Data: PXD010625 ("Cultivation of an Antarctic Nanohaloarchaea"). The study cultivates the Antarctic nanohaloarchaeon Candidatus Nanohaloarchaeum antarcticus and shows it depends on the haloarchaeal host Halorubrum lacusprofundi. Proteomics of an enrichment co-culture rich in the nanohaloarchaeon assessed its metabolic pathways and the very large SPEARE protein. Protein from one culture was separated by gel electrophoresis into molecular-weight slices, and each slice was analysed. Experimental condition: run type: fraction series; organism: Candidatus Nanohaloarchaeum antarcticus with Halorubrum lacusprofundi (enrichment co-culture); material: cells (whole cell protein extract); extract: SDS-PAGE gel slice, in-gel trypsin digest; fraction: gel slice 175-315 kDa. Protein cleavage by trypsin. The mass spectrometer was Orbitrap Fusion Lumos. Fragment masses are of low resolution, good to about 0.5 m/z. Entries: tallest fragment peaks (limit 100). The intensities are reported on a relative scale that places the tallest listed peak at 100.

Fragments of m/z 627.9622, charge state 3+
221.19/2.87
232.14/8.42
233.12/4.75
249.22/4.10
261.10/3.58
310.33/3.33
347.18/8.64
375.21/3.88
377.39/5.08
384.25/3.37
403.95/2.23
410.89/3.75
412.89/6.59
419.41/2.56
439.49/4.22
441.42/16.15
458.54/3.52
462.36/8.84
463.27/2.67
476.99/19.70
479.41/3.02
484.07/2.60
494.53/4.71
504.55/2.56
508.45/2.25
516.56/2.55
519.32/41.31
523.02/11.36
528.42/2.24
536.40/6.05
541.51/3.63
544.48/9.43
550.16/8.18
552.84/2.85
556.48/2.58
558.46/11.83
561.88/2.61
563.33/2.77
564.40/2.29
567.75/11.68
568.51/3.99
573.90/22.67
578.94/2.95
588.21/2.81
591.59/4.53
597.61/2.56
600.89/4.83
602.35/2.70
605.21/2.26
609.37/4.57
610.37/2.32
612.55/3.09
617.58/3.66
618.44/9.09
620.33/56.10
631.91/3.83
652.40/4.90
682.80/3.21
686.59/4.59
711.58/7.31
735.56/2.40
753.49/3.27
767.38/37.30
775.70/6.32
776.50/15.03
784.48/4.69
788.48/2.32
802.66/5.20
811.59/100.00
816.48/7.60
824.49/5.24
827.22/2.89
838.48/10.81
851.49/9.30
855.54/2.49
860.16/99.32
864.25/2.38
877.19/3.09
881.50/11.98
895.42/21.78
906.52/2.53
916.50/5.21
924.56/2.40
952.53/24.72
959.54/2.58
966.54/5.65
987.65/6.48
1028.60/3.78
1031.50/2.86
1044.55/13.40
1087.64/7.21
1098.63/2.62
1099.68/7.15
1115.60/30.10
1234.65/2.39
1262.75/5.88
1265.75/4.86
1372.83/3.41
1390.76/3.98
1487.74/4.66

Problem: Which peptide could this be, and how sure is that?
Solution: YPAERPTTAGAFTGDDGR
Conf.: 99%

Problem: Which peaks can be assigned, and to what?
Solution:
232.14	y2
261.10	b2
347.18	y3
462.36	y4
463.27	y4 iso1
519.32	y5
523.02	b10²⁺
558.46	b11²⁺
567.75	y17-H2O³⁺
573.90	y17³⁺
602.35	y6-H2O
620.33	y6
631.91	b12²⁺
767.38	y7
811.59	y16²⁺
838.48	y8
860.16	y17²⁺
895.42	y9
916.50	b8
966.54	y10
987.65	b9
1044.55	b10
1115.60	b11
1262.75	b12
1265.75	y13

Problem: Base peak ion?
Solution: Ion y16²⁺ is the peak at m/z 811.59: the last 16 residues (AERPTTAGAFTGDDGR), charge 2+.

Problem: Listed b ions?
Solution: b2, b8, b9, b10, b11 and b12.

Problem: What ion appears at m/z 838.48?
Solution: m/z 838.48 = y8; the last 8 residues (AFTGDDGR), charge 1+.